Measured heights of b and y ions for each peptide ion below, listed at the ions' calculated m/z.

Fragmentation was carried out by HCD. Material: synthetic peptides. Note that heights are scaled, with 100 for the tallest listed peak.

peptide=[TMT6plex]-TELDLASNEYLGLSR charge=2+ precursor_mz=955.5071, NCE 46
175.119: 52 <y1+>,
262.151: 13 <y2+>,
331.218: 42 <b1+>,
375.235: 5 <y3+>,
432.257: 42 <y4+>,
460.260: 56 <b2+>,
545.341: 15 <y5+>,
573.345: 14 <b3+>,
688.371: 100 <b4+>,
708.404: 15 <y6+>,
801.456: 25 <b5+>,
837.446: 3 <y7+>,
872.493: 16 <b6+>,
951.489: 2 <y8+>,
959.525: 6 <b7+>,
1038.521: 3 <y9+>,
1073.568: 4 <b8+>,
1109.559: 3 <y10+>,
1202.610: 4 <b9+>,
1222.643: 8 <y11+>,
1337.670: 2 <y12+>

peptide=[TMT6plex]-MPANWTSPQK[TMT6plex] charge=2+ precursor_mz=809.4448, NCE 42
361.211: 95 <b1+>,
376.276: 63 <y1+>,
458.263: 11 <b2+>,
504.334: 15 <y2+>,
529.301: 15 <b3+>,
601.387: 100 <y3+>,
643.344: 28 <b4+>,
688.419: 37 <y4+>,
789.467: 16 <y5+>,
829.423: 9 <b5+>,
930.471: 5 <b6+>,
975.546: 4 <y6+>,
1017.503: 3 <b7+>,
1257.679: 4 <y9+>

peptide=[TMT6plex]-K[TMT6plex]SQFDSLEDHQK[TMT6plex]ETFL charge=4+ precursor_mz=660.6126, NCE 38
132.102: 3 <y1+>,
279.170: 4 <y2+>,
294.218: 7 <b1++>,
337.734: 4 <b2++>,
401.763: 9 <b3++>,
475.297: 4 <b4++>,
497.792: 2 <y6++>,
532.811: 63 <b5++>,
549.291: 21 <b10+++>,
566.322: 20 <y7++>,
576.327: 37 <b6++>,
587.428: 2 <b1+>,
591.977: 20 <b11+++>,
623.835: 9 <y8++>,
632.869: 27 <b7++>,
697.390: 27 <b8++>,
711.063: 3 <b12+++>,
754.904: 100 <b9++>,
823.433: 10 <b10++>,
866.518: 16 <y5+>,
994.577: 9 <y6+>,
1064.614: 3 <b5+>,
1131.636: 2 <y7+>,
1508.800: 2 <b9+>

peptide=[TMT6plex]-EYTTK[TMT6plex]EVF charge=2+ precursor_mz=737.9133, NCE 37
359.213: 81 <b1+>,
522.276: 40 <b2+>,
541.318: 28 <b5++>,
605.840: 100 <b6++>,
623.324: 33 <b3+>,
655.374: 49 <b7++>,
724.371: 33 <b4+>,
751.455: 21 <y4+>,
852.503: 43 <y5+>,
953.551: 38 <y6+>,
1116.614: 44 <y7+>

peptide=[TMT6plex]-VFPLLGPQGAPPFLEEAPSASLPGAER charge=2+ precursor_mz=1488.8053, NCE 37
175.119: 11 <y1+>,
304.162: 2 <y2+>,
329.239: 91 <b1+>,
375.199: 1 <y3+>,
432.220: 2 <y4+>,
476.307: 100 <b2+>,
529.273: 32 <y5+>,
573.360: 16 <b3+>,
642.357: 6 <y6+>,
686.444: 61 <b4+>,
729.389: 6 <y7+>,
799.528: 40 <b5+>,
856.549: 25 <b6+>,
884.449: 16 <y17++>,
887.458: 2 <y9+>,
984.511: 22 <y10+>,
1055.548: 19 <y11+>,
1081.661: 4 <b8+>,
1138.682: 9 <b9+>,
1184.591: 7 <y12+>,
1209.719: 13 <b10+>,
1313.633: 4 <y13+>,
1426.717: 3 <y14+>,
1573.786: 1 <y15+>,
1767.891: 12 <y17+>,
1895.950: 1 <y19+>

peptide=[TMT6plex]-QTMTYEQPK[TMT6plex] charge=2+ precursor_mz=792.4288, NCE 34
358.229: 34 <b1+>,
376.276: 15 <y1+>,
459.276: 21 <b2+>,
473.328: 100 <y2+>,
590.317: 14 <b3+>,
601.387: 13 <y3+>,
691.365: 19 <b4+>,
730.430: 12 <y4+>,
854.428: 11 <b5+>,
893.493: 14 <y5+>,
983.471: 25 <b6+>,
994.541: 15 <y6+>,
1111.529: 31 <b7+>,
1125.581: 9 <y7+>,
1226.629: 12 <y8+>

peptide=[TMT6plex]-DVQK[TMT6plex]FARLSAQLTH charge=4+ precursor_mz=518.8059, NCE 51
129.066: 1 <y2++>,
156.077: 100 <y1+>,
257.124: 8 <y2+>,
345.197: 22 <b1+>,
435.268: 4 <b7+++>,
444.266: 8 <b2+>,
465.295: 14 <b4++>,
501.973: 3 <b9+++>,
525.652: 1 <b10+++>,
538.829: 7 <b5++>,
568.338: 2 <b11+++>,
572.324: 5 <b3+>,
574.347: 6 <b6++>,
652.398: 1 <b7++>,
752.456: 2 <b9++>,
787.975: 1 <b10++>

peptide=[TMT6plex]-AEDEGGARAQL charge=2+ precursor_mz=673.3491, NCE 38
132.102: 3 <y1+>,
260.160: 6 <y2+>,
301.207: 25 <b1+>,
331.198: 3 <y3+>,
430.250: 25 <b2+>,
487.299: 3 <y4+>,
508.254: 39 <b8++>,
543.773: 8 <b9++>,
545.277: 100 <b3+>,
558.336: 2 <y5+>,
607.802: 25 <b10++>,
615.357: 3 <y6+>,
672.379: 38 <y7+>,
674.319: 30 <b4+>,
731.341: 13 <b5+>,
788.362: 29 <b6+>,
801.421: 91 <y8+>,
859.399: 18 <b7+>,
916.448: 23 <y9+>,
1045.491: 15 <y10+>

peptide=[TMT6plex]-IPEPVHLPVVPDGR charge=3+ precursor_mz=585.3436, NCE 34
175.119: 2 <y1+>,
232.140: 26 <y2+>,
343.254: 14 <b1+>,
370.208: 4 <y7++>,
444.220: 8 <y4+>,
451.768: 56 <b6++>,
495.280: 2 <y9++>,
508.311: 8 <b7++>,
543.289: 5 <y5+>,
569.350: 20 <b3+>,
606.371: 2 <b9++>,
642.357: 3 <y6+>,
666.402: 3 <b4+>,
739.410: 100 <y7+>,
761.945: 1 <b12++>,
765.471: 71 <b5+>,
852.494: 13 <y8+>,
902.530: 6 <b6+>,
989.553: 4 <y9+>,
1015.614: 3 <b7+>

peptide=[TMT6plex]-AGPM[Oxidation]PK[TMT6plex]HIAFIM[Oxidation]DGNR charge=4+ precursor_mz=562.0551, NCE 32
120.081: 3 <imm F>,
175.119: 10 <y1+>,
346.183: 46 <y3+>,
358.229: 26 <b2+>,
361.169: 5 <y6++>,
398.567: 100 <b7+++>,
434.703: 5 <y7++>,
436.262: 59 <b8+++>,
459.941: 87 <b9+++>,
461.210: 21 <y4+>,
508.964: 51 <b10+++>,
528.817: 41 <b6++>,
546.658: 15 <b11+++>,
548.634: 3 <y12+++>,
595.293: 3 <y10++>,
595.670: 8 <b12+++>,
597.347: 38 <b7++>,
602.317: 13 <b4+>,
608.246: 33 <y5+>,
634.012: 10 <b13+++>,
653.889: 5 <b8++>,
689.407: 8 <b9++>,
691.034: 3 <b15+++>,
721.330: 21 <y6+>,
762.942: 8 <b10++>,
822.448: 8 <y12++>,
868.398: 33 <y7+>,
939.435: 54 <y8+>,
1052.519: 10 <y9+>,
1189.578: 3 <y10+>

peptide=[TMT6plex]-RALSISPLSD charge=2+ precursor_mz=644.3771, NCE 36
134.045: 11 <y1+>,
221.077: 56 <y2+>,
334.161: 7 <y3+>,
385.758: 16 <b5++>,
386.271: 11 <b1+>,
429.274: 81 <b6++>,
431.214: 43 <y4+>,
457.308: 3 <b2+>,
477.800: 79 <b7++>,
518.246: 11 <y5+>,
534.342: 100 <b8++>,
570.393: 6 <b3+>,
577.858: 46 <b9++>,
657.424: 14 <b4+>,
770.509: 21 <b5+>,
857.541: 65 <b6+>,
954.593: 2 <b7+>,
1067.677: 16 <b8+>

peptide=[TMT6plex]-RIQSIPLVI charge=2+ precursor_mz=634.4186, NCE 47
132.102: 14 <y1+>,
231.170: 23 <y2+>,
357.727: 100 <b4++>,
386.271: 24 <b1+>,
414.269: 59 <b5++>,
441.307: 19 <y4+>,
462.795: 75 <b6++>,
499.355: 18 <b2+>,
519.337: 18 <b7++>,
627.414: 19 <b3+>,
714.446: 61 <b4+>,
827.530: 47 <b5+>,
924.583: 8 <b6+>,
1037.667: 7 <b7+>